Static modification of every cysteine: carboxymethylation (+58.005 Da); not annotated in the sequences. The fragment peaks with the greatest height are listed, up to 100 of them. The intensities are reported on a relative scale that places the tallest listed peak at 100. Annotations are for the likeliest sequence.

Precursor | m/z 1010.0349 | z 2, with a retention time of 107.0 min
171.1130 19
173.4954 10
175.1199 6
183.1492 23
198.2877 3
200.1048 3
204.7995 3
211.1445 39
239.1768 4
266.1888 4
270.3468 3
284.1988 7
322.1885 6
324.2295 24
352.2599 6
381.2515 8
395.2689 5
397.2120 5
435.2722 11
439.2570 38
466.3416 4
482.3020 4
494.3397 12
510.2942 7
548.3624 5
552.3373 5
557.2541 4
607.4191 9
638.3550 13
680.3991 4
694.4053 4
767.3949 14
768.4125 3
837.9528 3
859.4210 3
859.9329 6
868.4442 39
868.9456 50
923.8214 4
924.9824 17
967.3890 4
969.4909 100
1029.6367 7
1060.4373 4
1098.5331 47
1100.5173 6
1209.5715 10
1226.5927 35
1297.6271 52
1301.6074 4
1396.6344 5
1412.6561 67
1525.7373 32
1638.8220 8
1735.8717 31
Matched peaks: 175.1199 = y1, 322.1885 = y2, 435.2722 = y3, 548.3624 = y4, 969.4909 = y7, 1098.5331 = y8, 1226.5927 = y9, 1297.6271 = y10, 1412.6561 = y11, 1525.7373 = y12, 1638.8220 = y13, 1735.8717 = y14, 868.4442 = y14^2+, 924.9824 = y15^2+, 171.1130 = b2, 284.1988 = b3, 381.2515 = b4, 494.3397 = b5, 607.4191 = b6, 1209.5715 = y9-NH3, 859.9329 = y14-NH3^2+, 266.1888 = b3-H2O, 466.3416 = a5, 183.1492 = internal-LP-CO, 200.1048 = internal-AQ, 211.1445 = internal-LP, 324.2295 = internal-LPL, 439.2570 = internal-PLLD, 510.2942 = internal-PLLDA, 638.3550 = internal-PLLDAQ, 868.9456 = y14^2+ isotope
Candidate: AVLPLLDAQEPCYLLFR [99%]
Mods: only the fixed ones
Theoretical neutral mass: 2018.0547 Da
Error: +0.3 ppm
Matched intensity: 86%
Bonds covered: 13 of 16
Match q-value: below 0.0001
Protein: Twinfilin-2 (Twf2, Q9Z0P5)
Residues: 56-72
Species: Mus musculus
Neutral mass: 2018.055 Da

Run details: Taxon: Mus musculus. The sample: material: CD4+ T cells. The protease used was trypsin. Instrument used: Orbitrap Fusion.